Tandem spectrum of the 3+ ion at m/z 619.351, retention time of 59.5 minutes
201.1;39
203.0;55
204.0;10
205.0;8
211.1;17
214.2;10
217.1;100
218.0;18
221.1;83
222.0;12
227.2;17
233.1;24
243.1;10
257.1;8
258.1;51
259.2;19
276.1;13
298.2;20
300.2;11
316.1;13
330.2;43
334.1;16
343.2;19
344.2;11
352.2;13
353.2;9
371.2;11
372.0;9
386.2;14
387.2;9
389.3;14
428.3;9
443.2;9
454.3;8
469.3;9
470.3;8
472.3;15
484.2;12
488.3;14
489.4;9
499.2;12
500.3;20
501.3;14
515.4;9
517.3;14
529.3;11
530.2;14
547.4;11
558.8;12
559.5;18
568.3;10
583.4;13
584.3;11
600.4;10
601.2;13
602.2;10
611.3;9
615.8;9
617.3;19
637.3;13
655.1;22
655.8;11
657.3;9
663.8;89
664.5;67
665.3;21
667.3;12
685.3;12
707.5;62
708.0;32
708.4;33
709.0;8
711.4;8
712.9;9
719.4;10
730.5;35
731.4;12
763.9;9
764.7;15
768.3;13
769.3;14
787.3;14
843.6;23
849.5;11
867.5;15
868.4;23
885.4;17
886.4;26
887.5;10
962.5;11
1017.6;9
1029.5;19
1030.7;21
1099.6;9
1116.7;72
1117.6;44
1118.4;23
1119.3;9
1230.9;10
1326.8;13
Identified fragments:
- y3 +NKK, 389.3
- y4 +V, 488.3
- y5 +E, 617.3
- y6 +I, 730.5
- y7 +I, 843.6
- y9 +GE, 1029.5
- y9^2+, 515.4
- y10 +S, 1116.7
- y10^2+, 558.8
- y11^2+ +I, 615.8
- y12 +P, 1326.8
- y12^2+, 663.8
- y13^2+ +S, 707.5
- y14^2+ +L, 763.9
- b2 +SE, 217.1
- b3 +I, 330.2
- y5-NH3, 600.4
- y6 13C, 731.4
- y10 13C, 1117.6
Peptide call: SEILSPISGEIIEVNKK - very high
Elemental formula: C82H142N20O28
Calculated monoisotopic mass: 1855.0302 Da
Share of listed intensity explained: 31%
Cleavages seen: 12 of 16
Cleavage: one end was not made by the enzyme

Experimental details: The sample derives from Arabidopsis thaliana. Sample conditions: genotype: DCS5 overexpression (YFP tag); treatment: immunoprecipitation bait DCS5 (YFP tag). Cleavage enzyme: trypsin. Mass spectrometer Orbitrap Fusion, fragmentation HCD. Expect fragment mass errors of up to 0.5 m/z.